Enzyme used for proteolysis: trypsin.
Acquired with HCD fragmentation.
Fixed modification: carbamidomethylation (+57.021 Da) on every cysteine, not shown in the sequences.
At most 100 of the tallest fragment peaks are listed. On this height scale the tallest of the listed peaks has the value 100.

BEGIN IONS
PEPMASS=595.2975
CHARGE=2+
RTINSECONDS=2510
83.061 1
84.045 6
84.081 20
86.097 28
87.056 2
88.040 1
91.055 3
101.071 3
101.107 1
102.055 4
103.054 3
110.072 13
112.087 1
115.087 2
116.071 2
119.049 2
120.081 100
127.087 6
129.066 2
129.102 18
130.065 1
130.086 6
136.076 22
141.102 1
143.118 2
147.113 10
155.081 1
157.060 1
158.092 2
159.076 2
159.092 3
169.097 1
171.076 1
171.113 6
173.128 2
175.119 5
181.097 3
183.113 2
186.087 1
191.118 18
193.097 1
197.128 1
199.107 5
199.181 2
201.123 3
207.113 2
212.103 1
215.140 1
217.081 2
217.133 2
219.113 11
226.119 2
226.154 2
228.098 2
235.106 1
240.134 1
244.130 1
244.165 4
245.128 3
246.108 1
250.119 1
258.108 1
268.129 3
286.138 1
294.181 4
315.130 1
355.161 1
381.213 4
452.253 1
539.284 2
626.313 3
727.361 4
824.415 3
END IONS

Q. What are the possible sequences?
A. FAFPTSSASFK
Assignment confidence: very strong, 99%
Alternative assignments: none close

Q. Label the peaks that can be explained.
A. 84.08 = imm K-NH3; 101.11 = imm K; 120.08 = imm F; 129.10 = y1-H2O; 130.09 = y1-NH3; 147.11 = y1; 159.08 = internal SA; 171.11 = internal PT-CO; 181.10 = internal PT-H2O; 191.12 = a2; 199.11 = internal PT; 207.11 = internal SF-CO; 217.13 = internal FP-CO; 219.11 = b2; 228.10 = internal SSA-H2O; 235.11 = internal SF; 245.13 = internal FP; 246.11 = internal SSA; 268.13 = internal PTS-H2O; 286.14 = internal PTS; 294.18 = y2; 381.21 = y3; 452.25 = y4; 539.28 = y5; 626.31 = y6; 727.36 = y7; 824.42 = y8

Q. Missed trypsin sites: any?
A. Zero.

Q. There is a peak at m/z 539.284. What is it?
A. The peak at m/z 539.284 belongs to y5, i.e. the last 5 residues (SASFK), charge 1+.

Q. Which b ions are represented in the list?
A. b2.

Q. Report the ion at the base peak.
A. Ion: imm F. m/z: 120.081. Corresponds to the immonium ion of phenylalanine.